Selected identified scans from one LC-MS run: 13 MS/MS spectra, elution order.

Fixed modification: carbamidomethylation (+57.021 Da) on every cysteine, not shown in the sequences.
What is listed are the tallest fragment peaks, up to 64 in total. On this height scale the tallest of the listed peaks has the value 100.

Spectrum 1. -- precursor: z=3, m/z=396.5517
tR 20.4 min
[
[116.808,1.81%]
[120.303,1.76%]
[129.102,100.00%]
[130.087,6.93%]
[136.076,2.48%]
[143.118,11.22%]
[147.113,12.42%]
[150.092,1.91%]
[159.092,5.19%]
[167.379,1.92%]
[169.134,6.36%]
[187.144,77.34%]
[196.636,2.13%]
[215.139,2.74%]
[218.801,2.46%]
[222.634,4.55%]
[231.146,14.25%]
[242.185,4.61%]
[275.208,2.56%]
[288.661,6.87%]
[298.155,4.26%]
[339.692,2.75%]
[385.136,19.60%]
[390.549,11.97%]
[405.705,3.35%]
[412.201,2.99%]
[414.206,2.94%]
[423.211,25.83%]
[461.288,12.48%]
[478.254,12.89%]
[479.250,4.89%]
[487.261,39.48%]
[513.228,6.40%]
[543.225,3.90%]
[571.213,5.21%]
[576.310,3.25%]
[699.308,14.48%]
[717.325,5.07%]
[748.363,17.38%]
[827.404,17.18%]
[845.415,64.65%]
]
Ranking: {"TIKPGDDWKK": "99%"}
PTMs: none; Mass error: -1.1 ppm; Explained intensity: 89%; Protein: Probable ATP-dependent RNA helicase DDX6 (DDX6, P26196); Measured neutral mass: 1186.633 Da
Interpreted peaks: 129.102 [y1-H2O+], 187.144 [a2+], 845.415 [y7+], 487.261 [y8++], 423.211 [y7++], 385.136 [internal PGDD], 748.363 [y6+], 827.404 [y7-H2O+], 699.308 [internal PGDDWK], 231.146 [y3++], 478.254 [y8-H2O++], 461.288 [y3+], 147.113 [y1+], 390.549 [parent-H2O+++], 130.087 [y1-NH3+], 288.661 [y4++], 571.213 [internal PGDDW], 159.092 [W immonium], 242.185 [internal IK], 222.634 [y3-NH3++], 298.155 [b6-NH3++], 576.310 [y4+], 414.206 [y7-H2O++], 215.139 [b2+], 275.208 [y2+]

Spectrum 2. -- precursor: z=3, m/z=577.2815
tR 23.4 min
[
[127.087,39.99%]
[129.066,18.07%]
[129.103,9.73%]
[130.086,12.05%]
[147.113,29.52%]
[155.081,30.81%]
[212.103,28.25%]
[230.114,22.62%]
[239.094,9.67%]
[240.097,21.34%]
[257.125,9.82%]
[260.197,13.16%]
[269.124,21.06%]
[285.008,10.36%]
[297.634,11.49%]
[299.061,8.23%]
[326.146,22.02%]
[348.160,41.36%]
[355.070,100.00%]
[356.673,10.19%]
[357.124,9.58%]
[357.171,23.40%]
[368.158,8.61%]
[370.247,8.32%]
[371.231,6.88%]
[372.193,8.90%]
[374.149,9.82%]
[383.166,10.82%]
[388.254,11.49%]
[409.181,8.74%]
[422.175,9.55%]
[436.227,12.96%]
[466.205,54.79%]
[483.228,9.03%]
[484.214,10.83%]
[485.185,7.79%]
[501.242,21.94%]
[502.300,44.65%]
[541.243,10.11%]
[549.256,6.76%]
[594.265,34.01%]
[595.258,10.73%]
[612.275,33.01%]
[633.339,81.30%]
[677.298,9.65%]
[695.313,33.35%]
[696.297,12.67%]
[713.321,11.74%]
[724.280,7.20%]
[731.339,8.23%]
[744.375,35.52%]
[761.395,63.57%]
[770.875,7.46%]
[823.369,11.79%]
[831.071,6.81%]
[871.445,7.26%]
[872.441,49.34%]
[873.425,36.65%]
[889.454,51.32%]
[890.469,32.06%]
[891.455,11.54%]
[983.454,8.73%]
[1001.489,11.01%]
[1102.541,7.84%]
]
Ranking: {"GPGGGGTQTQQQMNQLK": "98%"}
PTMs: none; Mass error: +0.8 ppm; Explained intensity: 57%; Protein: Probable ATP-dependent RNA helicase DDX6 (DDX6, P26196); Measured neutral mass: 1728.823 Da
Interpreted peaks: 633.339 [y5+], 761.395 [y6+], 466.205 [b7-H2O+], 889.454 [y7+], 502.300 [y4+], 127.087 [a2+], 744.375 [y6-NH3+], 594.265 [b8-H2O+], 695.313 [b9-H2O+], 612.275 [b8+], 155.081 [b2+], 147.113 [y1+], 212.103 [b3+], 230.114 [internal TQ], 326.146 [b5+], 269.124 [b4+], 260.197 [y2+], 696.297 [b9-NH3+], 130.086 [y1-NH3+], 823.369 [b10-H2O+], 713.321 [b9+], 388.254 [y3+], 484.214 [b7+], 383.166 [b6+], 257.125 [internal QQ], 374.149 [internal QMN], 129.103 [y1-H2O+], 370.247 [y3-H2O+], 371.231 [y3-NH3+]

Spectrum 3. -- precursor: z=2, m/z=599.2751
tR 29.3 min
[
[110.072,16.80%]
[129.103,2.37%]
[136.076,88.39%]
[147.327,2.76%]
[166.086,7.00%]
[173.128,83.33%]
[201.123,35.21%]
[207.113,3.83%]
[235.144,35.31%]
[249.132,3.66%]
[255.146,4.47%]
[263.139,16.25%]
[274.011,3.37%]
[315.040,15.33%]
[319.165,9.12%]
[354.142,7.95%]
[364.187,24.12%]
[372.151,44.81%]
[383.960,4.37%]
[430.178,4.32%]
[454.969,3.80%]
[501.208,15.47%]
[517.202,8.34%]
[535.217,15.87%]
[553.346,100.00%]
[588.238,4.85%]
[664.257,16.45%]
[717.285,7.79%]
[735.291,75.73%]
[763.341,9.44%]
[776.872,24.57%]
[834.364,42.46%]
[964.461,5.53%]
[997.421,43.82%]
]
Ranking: {"SLYVAEYHSE": "99%"}
PTMs: none; Mass error: +0.6 ppm; Explained intensity: 73%; Protein: Probable ATP-dependent RNA helicase DDX6 (DDX6, P26196); Measured neutral mass: 1196.536 Da
Interpreted peaks: 136.076 [Y immonium], 173.128 [a2+], 735.291 [y6+], 372.151 [y3+], 997.421 [y8+], 834.364 [y7+], 235.144 [internal YV-CO], 201.123 [b2+], 364.187 [b3+], 110.072 [H immonium], 664.257 [y5+], 263.139 [internal YV], 535.217 [y4+], 501.208 [internal AEYH], 517.202 [y4-H2O+], 354.142 [y3-H2O+], 717.285 [y6-H2O+]

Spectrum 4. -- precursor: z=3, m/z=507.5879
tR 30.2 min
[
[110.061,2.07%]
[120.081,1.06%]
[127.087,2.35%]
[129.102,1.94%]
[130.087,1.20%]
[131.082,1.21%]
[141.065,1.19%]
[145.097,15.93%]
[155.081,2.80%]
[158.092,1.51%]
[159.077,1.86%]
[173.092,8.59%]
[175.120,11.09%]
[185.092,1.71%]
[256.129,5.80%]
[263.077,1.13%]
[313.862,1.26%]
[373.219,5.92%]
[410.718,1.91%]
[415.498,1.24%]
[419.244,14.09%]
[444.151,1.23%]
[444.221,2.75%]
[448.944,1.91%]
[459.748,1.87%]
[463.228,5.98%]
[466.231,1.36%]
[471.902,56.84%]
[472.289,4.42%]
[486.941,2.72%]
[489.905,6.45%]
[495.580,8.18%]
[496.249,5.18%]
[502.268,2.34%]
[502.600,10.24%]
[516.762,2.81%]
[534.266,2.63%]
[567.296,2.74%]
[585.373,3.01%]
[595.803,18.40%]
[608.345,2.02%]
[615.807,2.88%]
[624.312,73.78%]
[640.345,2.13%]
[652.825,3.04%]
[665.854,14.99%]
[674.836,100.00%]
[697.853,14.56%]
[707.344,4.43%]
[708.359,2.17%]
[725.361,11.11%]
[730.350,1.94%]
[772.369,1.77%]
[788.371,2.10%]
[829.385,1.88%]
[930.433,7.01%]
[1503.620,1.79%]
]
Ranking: {"ATTGGTNLRDDIMR": "99%"}
PTMs: none; Mass error: +0.4 ppm; Explained intensity: 60%; Protein: Probable ATP-dependent RNA helicase DDX6 (DDX6, P26196); Measured neutral mass: 1519.742 Da
Interpreted peaks: 674.836 [y12++], 624.312 [y11++], 595.803 [y10++], 145.097 [a2+], 419.244 [y3+], 725.361 [y13++], 175.120 [y1+], 173.092 [b2+], 256.129 [b3-H2O+], 615.807 [y11-NH3++], 516.762 [y8++], 155.081 [b2-H2O+], 567.296 [y9++], 534.266 [y4+], 788.371 [y6-NH3+], 459.748 [y7++], 159.077 [internal TG], 158.092 [y1-NH3+], 131.082 [internal TG-CO], 141.065 [internal TG-H2O]

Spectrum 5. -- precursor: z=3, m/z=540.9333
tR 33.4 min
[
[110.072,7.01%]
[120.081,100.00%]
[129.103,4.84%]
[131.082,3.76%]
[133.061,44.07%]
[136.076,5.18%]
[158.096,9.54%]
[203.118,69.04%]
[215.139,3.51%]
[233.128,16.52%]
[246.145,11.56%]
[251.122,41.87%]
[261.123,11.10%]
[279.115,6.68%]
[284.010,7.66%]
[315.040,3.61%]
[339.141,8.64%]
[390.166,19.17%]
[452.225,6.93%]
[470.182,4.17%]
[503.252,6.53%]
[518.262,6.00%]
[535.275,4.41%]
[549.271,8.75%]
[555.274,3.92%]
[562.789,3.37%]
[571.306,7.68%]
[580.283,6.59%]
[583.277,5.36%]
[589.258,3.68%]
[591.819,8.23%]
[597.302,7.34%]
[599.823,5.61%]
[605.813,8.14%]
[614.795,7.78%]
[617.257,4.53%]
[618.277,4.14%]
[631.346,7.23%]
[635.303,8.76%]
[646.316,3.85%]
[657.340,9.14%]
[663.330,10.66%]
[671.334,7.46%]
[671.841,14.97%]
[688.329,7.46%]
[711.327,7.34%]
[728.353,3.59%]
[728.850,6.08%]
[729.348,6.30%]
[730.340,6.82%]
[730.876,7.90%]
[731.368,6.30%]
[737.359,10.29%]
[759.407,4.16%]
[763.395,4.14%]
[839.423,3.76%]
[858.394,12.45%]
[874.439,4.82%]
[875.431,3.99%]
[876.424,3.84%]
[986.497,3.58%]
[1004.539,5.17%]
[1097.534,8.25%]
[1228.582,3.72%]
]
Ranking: {"FMNSHLQKPYEIN": "99%"}
PTMs: none; Mass error: +0.9 ppm; Explained intensity: 66%; Protein: Probable ATP-dependent RNA helicase DDX6 (DDX6, P26196); Measured neutral mass: 1619.778 Da
Interpreted peaks: 120.081 [F immonium], 133.061 [y1+], 251.122 [a2+], 390.166 [internal PYE], 233.128 [internal PY-CO], 671.841 [y11++], 858.394 [b7+], 246.145 [y2+], 261.123 [internal PY], 663.330 [y11-NH3++], 737.359 [y12++], 635.303 [y5+], 339.141 [internal NSH], 605.813 [y10-H2O++], 614.795 [b10-H2O++], 571.306 [y9++], 688.329 [b11++], 110.072 [H immonium], 452.225 [internal NSHL], 730.340 [b6+], 279.115 [b2+], 503.252 [internal PYEI], 729.348 [y12-NH3++ isotope], 728.850 [y12-NH3++], 518.262 [internal KPYE], 136.076 [Y immonium], 1004.539 [y8+], 874.439 [y7-NH3+], 617.257 [b5+], 470.182 [internal MNSH], 618.277 [y5-NH3+], 763.395 [y6+], 1228.582 [b10-H2O+], 589.258 [a5+], 728.353 [y12-H2O++], 986.497 [b8+], 562.789 [y9-NH3++]

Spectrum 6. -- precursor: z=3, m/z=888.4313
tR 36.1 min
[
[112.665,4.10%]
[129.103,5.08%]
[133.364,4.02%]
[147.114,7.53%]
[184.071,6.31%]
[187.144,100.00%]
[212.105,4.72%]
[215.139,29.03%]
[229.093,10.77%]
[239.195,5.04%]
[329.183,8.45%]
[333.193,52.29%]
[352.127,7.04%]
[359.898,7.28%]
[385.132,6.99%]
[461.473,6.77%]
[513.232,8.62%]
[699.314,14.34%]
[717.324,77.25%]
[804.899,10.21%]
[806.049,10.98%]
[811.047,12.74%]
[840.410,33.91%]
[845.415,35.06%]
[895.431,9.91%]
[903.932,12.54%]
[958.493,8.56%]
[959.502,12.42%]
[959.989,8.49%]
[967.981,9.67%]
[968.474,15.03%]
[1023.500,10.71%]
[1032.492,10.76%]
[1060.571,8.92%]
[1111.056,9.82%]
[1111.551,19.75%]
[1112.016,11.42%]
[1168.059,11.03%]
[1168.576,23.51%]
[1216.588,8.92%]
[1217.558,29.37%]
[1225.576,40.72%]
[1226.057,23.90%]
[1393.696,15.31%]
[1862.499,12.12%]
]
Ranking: {"TINNGTQQQAQSMTTTIKPGDDWK": "90%"}
PTMs: none; Mass error: +2.4 ppm; Explained intensity: 51%; Protein: Probable ATP-dependent RNA helicase DDX6 (DDX6, P26196); Measured neutral mass: 2662.272 Da
Interpreted peaks: 187.144 [a2+], 717.324 [y6+], 333.193 [y2+], 845.415 [y7+], 215.139 [b2+], 699.314 [y6-H2O+], 903.932 [y16++], 1168.059 [y21++], 229.093 [internal NN], 1023.500 [y18-NH3++], 895.431 [y16-NH3++], 967.981 [y17++], 958.493 [y8+], 329.183 [b3+], 147.114 [y1+], 129.103 [y1-H2O+]

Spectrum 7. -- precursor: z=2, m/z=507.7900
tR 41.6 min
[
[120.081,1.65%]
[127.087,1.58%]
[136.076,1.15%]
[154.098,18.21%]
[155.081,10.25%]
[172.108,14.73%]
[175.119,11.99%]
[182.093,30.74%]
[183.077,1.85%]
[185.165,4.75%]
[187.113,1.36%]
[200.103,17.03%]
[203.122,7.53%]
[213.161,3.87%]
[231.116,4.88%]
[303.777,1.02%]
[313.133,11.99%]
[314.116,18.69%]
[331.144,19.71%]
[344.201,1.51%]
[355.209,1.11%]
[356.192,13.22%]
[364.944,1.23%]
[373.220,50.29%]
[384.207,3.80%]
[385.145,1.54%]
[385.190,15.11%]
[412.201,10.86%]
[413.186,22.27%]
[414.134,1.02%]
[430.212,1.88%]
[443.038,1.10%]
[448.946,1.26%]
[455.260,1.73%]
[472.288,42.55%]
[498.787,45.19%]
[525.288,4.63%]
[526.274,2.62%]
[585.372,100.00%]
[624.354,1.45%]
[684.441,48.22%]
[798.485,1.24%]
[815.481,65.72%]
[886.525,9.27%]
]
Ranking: {"QAMVIVPTR": "99%"}
PTMs: none; Mass error: -3.7 ppm; Explained intensity: 90%; Protein: Probable ATP-dependent RNA helicase DDX6 (DDX6, P26196); Measured neutral mass: 1013.565 Da
Interpreted peaks: 585.372 [y5+], 815.481 [y7+], 373.220 [y3+], 684.441 [y6+], 498.787 [parent-H2O++], 472.288 [y4+], 182.093 [b2-H2O+], 413.186 [b4-NH3+], 331.144 [b3+], 314.116 [b3-NH3+], 200.103 [b2+], 172.108 [a2+], 356.192 [y3-NH3+], 175.119 [y1+], 313.133 [b3-H2O+], 412.201 [b4-H2O+], 886.525 [y8+], 203.122 [internal MV-CO], 231.116 [internal MV], 185.165 [internal VI-CO], 525.288 [b5-H2O+], 213.161 [internal VI], 526.274 [b5-NH3+], 430.212 [b4+], 183.077 [b2-NH3+], 455.260 [y4-NH3+], 344.201 [internal MVI], 624.354 [b6-H2O+], 355.209 [y3-H2O+]

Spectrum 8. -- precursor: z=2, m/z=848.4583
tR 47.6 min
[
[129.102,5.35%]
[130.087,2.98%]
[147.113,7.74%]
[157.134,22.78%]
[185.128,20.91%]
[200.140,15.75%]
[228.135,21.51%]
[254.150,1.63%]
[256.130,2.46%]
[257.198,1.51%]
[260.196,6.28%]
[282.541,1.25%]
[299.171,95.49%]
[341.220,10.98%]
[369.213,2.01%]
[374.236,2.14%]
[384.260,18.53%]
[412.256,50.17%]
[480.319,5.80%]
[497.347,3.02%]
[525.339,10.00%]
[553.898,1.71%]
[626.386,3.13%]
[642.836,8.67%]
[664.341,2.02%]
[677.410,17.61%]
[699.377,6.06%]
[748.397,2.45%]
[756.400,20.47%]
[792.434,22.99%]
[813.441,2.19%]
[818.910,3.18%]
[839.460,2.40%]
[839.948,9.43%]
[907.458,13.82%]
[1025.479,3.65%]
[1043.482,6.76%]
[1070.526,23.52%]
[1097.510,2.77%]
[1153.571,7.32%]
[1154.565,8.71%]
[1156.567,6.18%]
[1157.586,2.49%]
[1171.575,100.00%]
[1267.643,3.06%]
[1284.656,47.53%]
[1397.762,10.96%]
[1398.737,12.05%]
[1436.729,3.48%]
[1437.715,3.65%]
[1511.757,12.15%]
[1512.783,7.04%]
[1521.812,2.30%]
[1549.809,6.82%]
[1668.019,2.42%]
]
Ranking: {"AINLITYDDRFNLK": "99%"}
PTMs: none; Mass error: +1.7 ppm; Explained intensity: 88%; Protein: Probable ATP-dependent RNA helicase DDX6 (DDX6, P26196); Measured neutral mass: 1694.902 Da
Interpreted peaks: 1171.575 [y9+], 299.171 [b3+], 412.256 [b4+], 1284.656 [y10+], 1070.526 [y8+], 792.434 [y6+], 157.134 [a2+], 228.135 [internal IN], 185.128 [b2+], 756.400 [y12++], 384.260 [a4+], 677.410 [y5+], 200.140 [internal IN-CO], 907.458 [y7+], 341.220 [internal INL], 1397.762 [y11+], 525.339 [b5+], 839.948 [parent-NH3++], 1154.565 [y9-NH3+], 642.836 [y10++], 147.113 [y1+], 1153.571 [y9-H2O+], 1549.809 [b13+], 260.196 [y2+], 699.377 [y11++], 129.102 [y1-H2O+], 1436.729 [b12+], 626.386 [b6+], 1267.643 [y10-NH3+], 497.347 [a5+], 130.087 [y1-NH3+], 1157.586 [b10-H2O+], 839.460 [parent-H2O++], 1521.812 [a13+], 374.236 [y3+]

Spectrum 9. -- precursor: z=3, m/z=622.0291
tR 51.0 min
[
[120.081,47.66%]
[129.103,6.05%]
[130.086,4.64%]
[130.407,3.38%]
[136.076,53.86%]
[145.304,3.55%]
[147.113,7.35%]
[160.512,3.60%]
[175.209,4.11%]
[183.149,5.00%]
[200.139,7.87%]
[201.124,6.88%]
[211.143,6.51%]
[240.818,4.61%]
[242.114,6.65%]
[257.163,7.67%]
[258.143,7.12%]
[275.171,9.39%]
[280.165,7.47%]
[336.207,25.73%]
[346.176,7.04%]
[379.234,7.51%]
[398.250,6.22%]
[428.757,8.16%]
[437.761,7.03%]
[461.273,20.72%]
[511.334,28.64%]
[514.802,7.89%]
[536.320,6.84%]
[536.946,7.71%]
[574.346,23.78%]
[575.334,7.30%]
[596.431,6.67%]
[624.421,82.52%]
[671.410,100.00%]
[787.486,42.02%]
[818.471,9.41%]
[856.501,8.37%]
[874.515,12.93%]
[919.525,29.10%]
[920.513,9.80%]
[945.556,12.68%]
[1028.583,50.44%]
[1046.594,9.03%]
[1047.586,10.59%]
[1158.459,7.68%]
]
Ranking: {"RQILLYSATFPLSVQK": "99%"}
PTMs: none; Mass error: +2.0 ppm; Explained intensity: 86%; Protein: Probable ATP-dependent RNA helicase DDX6 (DDX6, P26196); Measured neutral mass: 1863.065 Da
Interpreted peaks: 671.410 [y6+], 624.421 [b5+], 136.076 [Y immonium], 1028.583 [b9-H2O+], 120.081 [F immonium], 787.486 [b6+], 919.525 [y8+], 511.334 [b4+], 336.207 [y6++], 574.346 [y5+], 461.273 [y4+], 874.515 [b7+], 945.556 [b8+], 818.471 [y7+], 275.171 [y2+], 1046.594 [b9+], 856.501 [b7-H2O+], 428.757 [b7-H2O++], 514.802 [b9-H2O++], 257.163 [y2-H2O+], 147.113 [y1+], 258.143 [y2-NH3+], 346.176 [internal TFP], 437.761 [b7++], 201.124 [internal LS], 211.143 [internal PL], 398.250 [b3+], 129.103 [y1-H2O+], 183.149 [internal PL-CO], 130.086 [y1-NH3+]

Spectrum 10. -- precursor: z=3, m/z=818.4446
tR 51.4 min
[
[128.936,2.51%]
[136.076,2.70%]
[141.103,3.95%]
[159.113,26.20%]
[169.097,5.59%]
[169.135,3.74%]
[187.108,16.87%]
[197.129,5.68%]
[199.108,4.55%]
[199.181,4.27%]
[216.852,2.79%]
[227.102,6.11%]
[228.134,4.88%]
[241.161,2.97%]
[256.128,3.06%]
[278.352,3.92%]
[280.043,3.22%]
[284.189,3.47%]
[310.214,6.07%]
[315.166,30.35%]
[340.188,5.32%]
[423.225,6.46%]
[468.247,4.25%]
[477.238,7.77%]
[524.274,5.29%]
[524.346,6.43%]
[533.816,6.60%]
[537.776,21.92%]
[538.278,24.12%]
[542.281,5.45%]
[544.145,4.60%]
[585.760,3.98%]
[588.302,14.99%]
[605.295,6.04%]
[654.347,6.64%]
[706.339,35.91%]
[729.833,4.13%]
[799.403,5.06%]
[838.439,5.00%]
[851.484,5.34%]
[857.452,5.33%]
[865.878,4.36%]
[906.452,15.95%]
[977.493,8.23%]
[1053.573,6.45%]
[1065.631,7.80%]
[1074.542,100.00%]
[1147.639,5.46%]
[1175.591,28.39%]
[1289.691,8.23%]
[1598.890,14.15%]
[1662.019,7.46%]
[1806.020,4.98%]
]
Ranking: {"SVQPEITTPVLITPASITQSNEK": "90%"}
PTMs: none; Mass error: +2.4 ppm; Explained intensity: 76%; Protein: mRNA-decapping enzyme 1A (DCP1A, Q9NPI6); Measured neutral mass: 2452.312 Da
Interpreted peaks: 1074.542 [y10+], 706.339 [y6+], 315.166 [b3+], 1175.591 [y11+], 159.113 [a2+], 538.278 [y10++ isotope], 537.776 [y10++], 187.108 [b2+], 906.452 [y8+], 588.302 [y11++], 977.493 [y9+], 477.238 [y4+], 654.347 [b6+], 524.346 [internal PVLIT], 227.102 [internal PE], 310.214 [internal PVL], 605.295 [y5+], 197.129 [internal PV], 169.097 [b2-H2O+], 1147.639 [b11-H2O+], 542.281 [internal PEITT], 340.188 [internal PEI], 838.439 [b8-H2O+], 228.134 [internal VQ], 199.108 [internal TP], 468.247 [internal QPEI], 169.135 [internal PV-CO], 256.128 [internal PAS]

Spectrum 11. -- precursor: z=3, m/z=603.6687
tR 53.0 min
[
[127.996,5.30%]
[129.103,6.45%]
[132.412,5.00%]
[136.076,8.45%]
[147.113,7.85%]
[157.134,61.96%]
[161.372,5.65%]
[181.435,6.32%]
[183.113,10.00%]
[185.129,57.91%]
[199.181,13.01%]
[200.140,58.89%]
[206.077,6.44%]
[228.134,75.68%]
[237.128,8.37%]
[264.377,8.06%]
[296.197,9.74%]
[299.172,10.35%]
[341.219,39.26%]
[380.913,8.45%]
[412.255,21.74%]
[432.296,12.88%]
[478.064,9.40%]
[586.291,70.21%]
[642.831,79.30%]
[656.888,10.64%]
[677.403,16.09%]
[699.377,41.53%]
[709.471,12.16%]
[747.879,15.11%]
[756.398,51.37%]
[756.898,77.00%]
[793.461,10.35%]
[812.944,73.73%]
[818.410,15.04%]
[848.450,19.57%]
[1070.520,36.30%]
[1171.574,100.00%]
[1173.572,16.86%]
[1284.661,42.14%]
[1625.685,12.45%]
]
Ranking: {"LAINLITYDDRFNLK": "99%"}
PTMs: none; Mass error: +0.6 ppm; Explained intensity: 84%; Protein: Probable ATP-dependent RNA helicase DDX6 (DDX6, P26196); Measured neutral mass: 1807.984 Da
Interpreted peaks: 1171.574 [y9+], 642.831 [y10++], 756.898 [y12++ isotope], 228.134 [internal IN], 812.944 [y13++], 586.291 [y9++], 157.134 [a2+], 200.140 [internal IN-CO], 185.129 [b2+], 756.398 [y12++], 1284.661 [y10+], 699.377 [y11++], 341.219 [internal INL], 1070.520 [y8+], 412.255 [b4+], 848.450 [y14++], 677.403 [y5+], 747.879 [y12-NH3++], 299.172 [internal AIN], 136.076 [Y immonium], 147.113 [y1+], 129.103 [y1-H2O+]

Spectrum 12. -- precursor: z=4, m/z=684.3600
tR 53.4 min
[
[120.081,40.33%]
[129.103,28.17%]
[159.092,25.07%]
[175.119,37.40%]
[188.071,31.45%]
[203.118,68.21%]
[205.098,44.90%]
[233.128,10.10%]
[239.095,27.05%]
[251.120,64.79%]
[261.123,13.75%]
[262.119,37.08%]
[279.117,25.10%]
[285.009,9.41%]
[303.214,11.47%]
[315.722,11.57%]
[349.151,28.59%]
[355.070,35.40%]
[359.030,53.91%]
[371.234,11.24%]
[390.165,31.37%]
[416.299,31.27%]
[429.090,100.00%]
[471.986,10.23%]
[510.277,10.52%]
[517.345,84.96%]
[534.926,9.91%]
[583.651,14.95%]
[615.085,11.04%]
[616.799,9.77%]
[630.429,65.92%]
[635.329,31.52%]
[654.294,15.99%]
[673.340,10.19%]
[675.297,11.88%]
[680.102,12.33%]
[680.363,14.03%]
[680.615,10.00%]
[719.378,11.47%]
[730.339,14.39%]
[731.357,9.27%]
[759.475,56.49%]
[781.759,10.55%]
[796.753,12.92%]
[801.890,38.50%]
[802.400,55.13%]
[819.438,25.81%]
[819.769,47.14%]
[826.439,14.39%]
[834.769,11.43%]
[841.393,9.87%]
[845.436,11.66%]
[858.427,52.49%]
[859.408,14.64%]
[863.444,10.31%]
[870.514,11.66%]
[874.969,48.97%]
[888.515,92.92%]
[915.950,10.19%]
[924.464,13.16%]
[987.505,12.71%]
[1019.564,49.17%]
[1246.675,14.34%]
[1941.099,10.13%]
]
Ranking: {"FMNSHLQKPYEINLMEELTLKGV": "90%"}
PTMs: none; Mass error: +8.7 ppm; Explained intensity: 45%; Protein: Probable ATP-dependent RNA helicase DDX6 (DDX6, P26196); Measured neutral mass: 2733.411 Da
Interpreted peaks: 888.515 [y8+], 517.345 [y5+], 630.429 [y6+], 251.120 [a2+], 759.475 [y7+], 858.427 [b14++], 1019.564 [y9+], 874.969 [y15++], 819.769 [y21+++ isotope], 120.081 [F immonium], 801.890 [b13++], 819.438 [y21+++], 279.117 [b2+], 730.339 [b6+], 826.439 [y14++], 1246.675 [y11+], 680.102 [parent-NH3++++], 870.514 [y8-H2O+], 371.234 [y7-H2O++], 510.277 [y9++], 534.926 [b13+++]

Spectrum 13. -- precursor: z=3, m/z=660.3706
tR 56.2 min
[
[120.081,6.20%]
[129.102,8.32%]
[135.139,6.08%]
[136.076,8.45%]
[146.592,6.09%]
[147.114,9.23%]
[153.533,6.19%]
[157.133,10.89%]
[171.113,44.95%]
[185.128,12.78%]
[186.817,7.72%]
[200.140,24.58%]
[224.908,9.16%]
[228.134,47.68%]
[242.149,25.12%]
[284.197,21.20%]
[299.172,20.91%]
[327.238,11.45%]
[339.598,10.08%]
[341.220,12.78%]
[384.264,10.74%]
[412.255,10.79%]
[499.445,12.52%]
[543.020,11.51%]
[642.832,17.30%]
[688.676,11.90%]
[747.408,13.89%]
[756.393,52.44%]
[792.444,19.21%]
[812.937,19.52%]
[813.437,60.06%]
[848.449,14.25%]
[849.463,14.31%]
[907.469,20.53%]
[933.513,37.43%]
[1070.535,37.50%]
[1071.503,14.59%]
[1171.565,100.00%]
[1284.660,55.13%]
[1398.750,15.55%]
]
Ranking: {"LGLAINLITYDDRFNLK": "99%"}
PTMs: none; Mass error: +0.6 ppm; Explained intensity: 74%; Protein: Probable ATP-dependent RNA helicase DDX6 (DDX6, P26196); Measured neutral mass: 1978.090 Da
Interpreted peaks: 1171.565 [y9+], 1284.660 [y10+], 756.393 [y12++], 228.134 [internal IN], 171.113 [b2+], 1070.535 [y8+], 933.513 [y16++], 242.149 [internal GLA], 200.140 [internal IN-CO], 284.197 [b3+], 299.172 [internal AIN], 907.469 [y7+], 812.937 [y13++], 792.444 [y6+], 642.832 [y10++], 848.449 [y14++], 185.128 [internal LA], 341.220 [internal INL], 157.133 [internal LA-CO], 412.255 [internal LAIN], 147.114 [y1+], 136.076 [Y immonium], 129.102 [y1-H2O+], 120.081 [F immonium]

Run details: The biological source of the sample is Homo sapiens. Fragmentation method: HCD.